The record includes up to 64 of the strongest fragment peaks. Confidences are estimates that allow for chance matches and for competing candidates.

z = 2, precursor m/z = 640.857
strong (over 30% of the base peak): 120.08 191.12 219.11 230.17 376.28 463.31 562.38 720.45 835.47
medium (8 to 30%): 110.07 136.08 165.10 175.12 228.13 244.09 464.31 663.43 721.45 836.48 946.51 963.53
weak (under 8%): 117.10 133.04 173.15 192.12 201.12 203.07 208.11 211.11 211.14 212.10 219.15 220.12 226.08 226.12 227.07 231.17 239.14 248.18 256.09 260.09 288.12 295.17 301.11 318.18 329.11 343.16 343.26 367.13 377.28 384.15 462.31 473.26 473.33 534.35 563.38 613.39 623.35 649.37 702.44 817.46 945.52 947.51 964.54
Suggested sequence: [TMT6plex]-FSVVRQC[Carbamidomethyl]R - very likely, 95%
Calculated mass: 1279.7022 Da
Bonds covered: 6 of 7
Measured neutral mass: 1279.699 Da
Marked peaks: Imm-F = 120.08, y1 = 175.12, y2-NH3 = 318.18, b1 = 377.28, y3 = 463.31, b2 = 464.31, b3 = 563.38, y6 = 817.46, b6 = 946.51, b6 13C = 947.51

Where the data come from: Derived from Mus musculus. Conditions of this sample: strain: C57BL/6J; material: pancreatic islets. Fragments were measured at unit resolution, so match them within 0.5 m/z.